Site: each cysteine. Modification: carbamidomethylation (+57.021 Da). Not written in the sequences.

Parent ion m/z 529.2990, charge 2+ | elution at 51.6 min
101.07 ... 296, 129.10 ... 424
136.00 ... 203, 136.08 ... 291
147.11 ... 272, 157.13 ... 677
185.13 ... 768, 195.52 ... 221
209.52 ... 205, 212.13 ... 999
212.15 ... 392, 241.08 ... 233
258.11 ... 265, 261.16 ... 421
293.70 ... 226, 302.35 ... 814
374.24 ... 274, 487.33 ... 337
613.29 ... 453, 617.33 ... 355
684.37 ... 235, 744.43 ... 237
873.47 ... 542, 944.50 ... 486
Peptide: IAEEQILNK
Probability: 99%
Modifications: none
Molecular formula: C46H80N12O16
Calculated monoisotopic mass: 1056.5815 Da
Bonds covered: 7 of 8
Precursor neutral mass: 1056.583 Da
Termini: one end was not made by the enzyme
Residues whose order the peaks leave open: E4-Q5
Ion assignments:
Q immonium	101.07
y1-H2O	129.10
y1	147.11
a2	157.13
b2	185.13
int EQ	258.11
y2	261.16
y3	374.24
y4	487.33
y6	744.43
y7	873.47
y8	944.50

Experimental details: The material is from Saccharomyces cerevisiae. Complexome profiling of yeast mitochondria: digitonin-solubilised mitochondrial protein assemblies were separated by blue native gel electrophoresis, the gel lane was cryo-sliced into 0.3 mm slices and each slice was analysed by quantitative LC-MS to build abundance-mass profiles for the mitochondrial proteome. The profiles were used to find assemblies and quality-control factors at the protein import gate. Mitochondria (1 mg) isolated by differential centrifugation, solubilised in 1% digitonin, separated by blue native gradient PAGE, cryo-sliced (300 µm); slices digested and analysed by LC-MS/MS on an Orbitrap Exploris 480. Cleavage enzyme: trypsin. Mass spectrometer: Orbitrap Exploris 480.